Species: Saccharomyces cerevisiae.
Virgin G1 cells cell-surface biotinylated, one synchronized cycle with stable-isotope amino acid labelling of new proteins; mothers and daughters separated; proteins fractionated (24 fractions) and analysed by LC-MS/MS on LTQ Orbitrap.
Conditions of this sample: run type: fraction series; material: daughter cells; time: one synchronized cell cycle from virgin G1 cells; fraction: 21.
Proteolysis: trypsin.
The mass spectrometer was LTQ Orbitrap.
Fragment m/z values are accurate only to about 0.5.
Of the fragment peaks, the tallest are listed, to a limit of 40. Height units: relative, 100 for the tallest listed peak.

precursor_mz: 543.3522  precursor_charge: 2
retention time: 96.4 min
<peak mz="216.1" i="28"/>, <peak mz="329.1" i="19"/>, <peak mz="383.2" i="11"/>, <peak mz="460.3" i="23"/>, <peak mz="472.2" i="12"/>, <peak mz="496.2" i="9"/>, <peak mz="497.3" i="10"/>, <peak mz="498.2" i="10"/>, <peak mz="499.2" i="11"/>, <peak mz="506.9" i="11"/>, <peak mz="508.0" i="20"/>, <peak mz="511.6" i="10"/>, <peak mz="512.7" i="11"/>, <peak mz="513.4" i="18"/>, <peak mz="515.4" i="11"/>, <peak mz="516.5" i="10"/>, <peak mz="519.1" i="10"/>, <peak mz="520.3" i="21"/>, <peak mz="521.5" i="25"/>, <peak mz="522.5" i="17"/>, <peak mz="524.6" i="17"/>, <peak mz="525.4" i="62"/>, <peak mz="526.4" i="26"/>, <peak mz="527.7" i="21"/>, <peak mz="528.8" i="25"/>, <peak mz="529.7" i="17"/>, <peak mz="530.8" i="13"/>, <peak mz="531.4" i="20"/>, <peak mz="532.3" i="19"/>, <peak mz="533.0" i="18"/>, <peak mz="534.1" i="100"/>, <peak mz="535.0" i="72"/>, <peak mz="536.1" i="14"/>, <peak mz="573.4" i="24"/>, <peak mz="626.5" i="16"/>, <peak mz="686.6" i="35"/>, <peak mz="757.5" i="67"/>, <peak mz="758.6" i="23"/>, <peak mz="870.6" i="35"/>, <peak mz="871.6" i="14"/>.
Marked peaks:
  460.3 y4
  573.4 y5
  686.6 y6
  757.5 y7
  870.6 y8
  216.1 b2
  329.1 b3
  513.4 b5
  626.5 b6
  383.2 b4-NH3
  496.2 b5-NH3
  534.1 precursor-H2O 2+
  758.6 y7 13C
  871.6 y8 13C
Rank 1: TNIALLTVLK, probability 0.99
Modified residues: none | Elemental formula: C50H92N12O14 | Monoisotopic mass: 1084.6856 Da | Error: +3.9 ppm | From protein: Pre-mRNA-splicing helicase BRR2 (BRR2, P32639) | Protein positions: 528-537 | Precursor neutral mass: 1084.690 Da | Stretches of unproven order: T1-N2, T7-K10